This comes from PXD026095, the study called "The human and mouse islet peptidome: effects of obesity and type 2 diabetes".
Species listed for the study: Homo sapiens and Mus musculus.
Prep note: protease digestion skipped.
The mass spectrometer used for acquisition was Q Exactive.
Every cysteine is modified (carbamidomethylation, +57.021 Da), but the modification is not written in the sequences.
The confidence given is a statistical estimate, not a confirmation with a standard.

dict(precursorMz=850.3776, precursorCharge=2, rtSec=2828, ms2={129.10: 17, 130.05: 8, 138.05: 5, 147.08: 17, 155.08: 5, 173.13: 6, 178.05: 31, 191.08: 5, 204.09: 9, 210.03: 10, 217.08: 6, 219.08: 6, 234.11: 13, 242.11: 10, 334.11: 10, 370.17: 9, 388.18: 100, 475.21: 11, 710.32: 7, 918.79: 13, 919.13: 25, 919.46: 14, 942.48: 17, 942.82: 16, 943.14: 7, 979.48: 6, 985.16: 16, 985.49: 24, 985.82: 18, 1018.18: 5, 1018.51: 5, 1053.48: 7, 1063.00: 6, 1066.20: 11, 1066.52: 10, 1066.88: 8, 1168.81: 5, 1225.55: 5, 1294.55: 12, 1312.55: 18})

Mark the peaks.
147.08,y1 +Q
234.11,y2 +S
388.18,y4 +PG
475.21,y5 +S
219.08,b2 +SM
334.11,b3 +D
710.32,b6 +FKT
130.05,y1-NH3
217.08,y2-NH3
370.17,y4-H2O
1294.55,b12-H2O
191.08,a2
155.08,int PG
242.11,int SPG

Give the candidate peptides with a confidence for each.
SMDFKTLTEGDSPGSQ (99%)

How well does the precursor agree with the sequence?
The theoretical value, m/z 850.3776, yields a relative error of 0.0 ppm.

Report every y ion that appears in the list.
y1, y2, y4 and y5.

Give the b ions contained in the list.
b2, b3 and b6.

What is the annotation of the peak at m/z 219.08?
The ion b2 accounts for m/z 219.08: the first 2 residues (SM), charge 1+.